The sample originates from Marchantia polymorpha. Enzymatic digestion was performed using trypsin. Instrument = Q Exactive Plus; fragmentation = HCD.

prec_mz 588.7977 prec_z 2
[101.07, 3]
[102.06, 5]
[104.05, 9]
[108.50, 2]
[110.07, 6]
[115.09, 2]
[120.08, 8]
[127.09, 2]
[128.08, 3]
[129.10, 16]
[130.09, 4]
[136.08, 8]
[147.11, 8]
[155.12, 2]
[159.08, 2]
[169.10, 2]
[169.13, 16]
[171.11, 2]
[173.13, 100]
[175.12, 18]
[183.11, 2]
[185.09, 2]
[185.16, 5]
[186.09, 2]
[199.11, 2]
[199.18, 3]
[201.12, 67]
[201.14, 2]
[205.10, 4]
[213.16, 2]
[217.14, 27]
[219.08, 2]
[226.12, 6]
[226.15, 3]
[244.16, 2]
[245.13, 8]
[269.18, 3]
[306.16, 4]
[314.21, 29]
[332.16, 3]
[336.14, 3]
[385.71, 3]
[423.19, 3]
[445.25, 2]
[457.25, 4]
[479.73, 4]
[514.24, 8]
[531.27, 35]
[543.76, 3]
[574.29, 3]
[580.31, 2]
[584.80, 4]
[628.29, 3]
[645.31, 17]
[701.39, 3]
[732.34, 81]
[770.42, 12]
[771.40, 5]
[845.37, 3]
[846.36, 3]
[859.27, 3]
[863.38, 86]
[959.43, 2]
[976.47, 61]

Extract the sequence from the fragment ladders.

A neutral mass of 1175.581 Da follows from the precursor at m/z 588.7977 with charge 2+.

y ladder, starting at 19.018 for water plus a proton, read from the C-terminus:
y1 175.12: +156.10 = R
y2 306.16: +131.04 = M
y4 531.27: +225.11 = possibly P + Q
y5 645.31: +114.04 = N
y6 732.34: +87.03 = S
y7 863.38: +131.04 = M
y8 976.47: +113.09 = L/I
Gap from the last y ion to MH+: 200.12 = possibly L/I + S, or T + V

b ladder (N-terminus first), start = proton (1.007):
b2 201.12: +200.11 = possibly L/I + S, or T + V
b3 314.21: +113.09 = L/I
b4 445.25: +131.04 = M

That gives (200.11 Da)LMSN(225.11 Da)MR; these steps do not settle the rest. Mass does not tell L from I, so L stands for either.

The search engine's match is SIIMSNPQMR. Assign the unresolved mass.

Gap 200.11 -> SI (200.116)
Gap 225.11 -> PQ (225.111)
Calculated mass 1175.579 Da; observed 1175.581 Da.

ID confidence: very high, 99%
Peak assignments:
101.07	immonium Q
104.05	immonium M
173.13	a2
175.12	y1
183.11	b2-H2O
201.12	b2
217.14	internal IM-CO
219.08	internal MS
226.12	internal PQ
245.13	internal IM
306.16	y2
314.21	b3
332.16	internal IMS
423.19	y7-H2O++
445.25	b4
479.73	y8-H2O++
514.24	y4-NH3
531.27	y4
645.31	y5
732.34	y6
845.37	y7-H2O
846.36	y7-NH3
863.38	y7
976.47	y8